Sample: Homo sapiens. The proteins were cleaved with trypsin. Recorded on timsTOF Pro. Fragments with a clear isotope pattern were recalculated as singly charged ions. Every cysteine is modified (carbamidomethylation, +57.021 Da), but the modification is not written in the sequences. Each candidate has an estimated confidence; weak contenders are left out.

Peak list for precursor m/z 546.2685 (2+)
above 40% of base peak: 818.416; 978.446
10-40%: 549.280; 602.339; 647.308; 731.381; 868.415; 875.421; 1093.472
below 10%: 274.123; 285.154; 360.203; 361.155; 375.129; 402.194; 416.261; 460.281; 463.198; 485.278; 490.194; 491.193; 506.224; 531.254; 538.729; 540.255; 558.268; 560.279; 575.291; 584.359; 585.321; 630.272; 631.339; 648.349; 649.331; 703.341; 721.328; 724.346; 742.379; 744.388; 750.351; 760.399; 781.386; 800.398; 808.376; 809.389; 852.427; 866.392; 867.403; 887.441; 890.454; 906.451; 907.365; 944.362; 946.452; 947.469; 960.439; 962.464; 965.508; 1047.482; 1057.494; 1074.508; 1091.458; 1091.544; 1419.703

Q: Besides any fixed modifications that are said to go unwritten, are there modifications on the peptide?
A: No.

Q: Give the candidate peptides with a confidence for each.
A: ICSEWQIR
Chance of being right: 99%
Other contenders: none in contention

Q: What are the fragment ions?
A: {"b2": 274.12, "b3": 361.16, "y3": 416.26, "b4": 490.19, "y4-NH3": 585.32, "y4": 602.34, "y5": 731.38, "y6-H2O": 800.40, "y6": 818.42, "y7-H2O": 960.44, "y7": 978.45}

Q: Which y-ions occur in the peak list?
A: y3, y4, y5, y6 and y7.

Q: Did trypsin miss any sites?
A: No, none.

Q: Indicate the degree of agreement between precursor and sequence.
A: The calculated m/z is 546.2688, so the error is -0.5 ppm.